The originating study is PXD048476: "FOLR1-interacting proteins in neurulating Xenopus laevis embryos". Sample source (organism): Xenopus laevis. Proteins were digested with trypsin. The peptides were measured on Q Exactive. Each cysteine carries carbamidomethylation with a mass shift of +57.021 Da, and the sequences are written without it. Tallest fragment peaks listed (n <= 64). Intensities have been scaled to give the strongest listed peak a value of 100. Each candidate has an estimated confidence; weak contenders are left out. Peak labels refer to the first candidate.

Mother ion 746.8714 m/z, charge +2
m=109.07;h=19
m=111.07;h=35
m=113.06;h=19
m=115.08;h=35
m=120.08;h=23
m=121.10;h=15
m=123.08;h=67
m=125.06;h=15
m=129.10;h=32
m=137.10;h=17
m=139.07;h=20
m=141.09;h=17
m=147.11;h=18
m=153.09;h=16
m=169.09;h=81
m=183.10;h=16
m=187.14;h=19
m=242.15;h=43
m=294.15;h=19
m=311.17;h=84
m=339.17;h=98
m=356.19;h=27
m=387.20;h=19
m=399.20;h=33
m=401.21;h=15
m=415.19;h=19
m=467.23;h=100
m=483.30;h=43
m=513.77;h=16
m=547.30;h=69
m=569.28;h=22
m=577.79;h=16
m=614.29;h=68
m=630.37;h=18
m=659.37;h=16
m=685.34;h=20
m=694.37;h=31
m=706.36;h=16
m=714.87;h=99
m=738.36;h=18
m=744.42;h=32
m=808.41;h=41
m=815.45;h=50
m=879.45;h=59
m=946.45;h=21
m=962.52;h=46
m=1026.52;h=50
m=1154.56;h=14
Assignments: 147.11 (y1 +K), 547.30 (y4 +PM[Oxidation]R), 694.37 (y5 +F), 808.41 (y6 +N), 879.45 (y7 +A), 1026.52 (y8 +F), 513.77 (y8(2+)), 577.79 (y9(2+) +Q), 339.17 (b3 +[Gln->pyro-Glu]-QNI), 467.23 (b4 +Q), 614.29 (b5 +F), 685.34 (b6 +A), 946.45 (b8 +NF), 129.10 (y1-H2O), 483.30 (y4-CH4SO), 630.37 (y5-CH4SO), 744.42 (y6-CH4SO), 815.45 (y7-CH4SO), 962.52 (y8-CH4SO), 569.28 (y9-NH3(2+)), 311.17 (a3), 714.87 (p-CH4SO(2+)), 738.36 (p-NH3(2+)), 242.15 (int(IQ)), 356.19 (int(NIQ)), 120.08 (Imm-F)
Top candidate: [Gln->pyro-Glu]-QNIQFANFPM[Oxidation]RK
Chance of being right: 99%
Could also be: n/a
PTMs: cyclisation to pyroglutamate on the N-terminus and oxidation on M10; Molecular formula: C67H101N19O18S; Error: -0.7 ppm; Intensity explained: 68%; Backbone bonds with an ion: 7 of 11; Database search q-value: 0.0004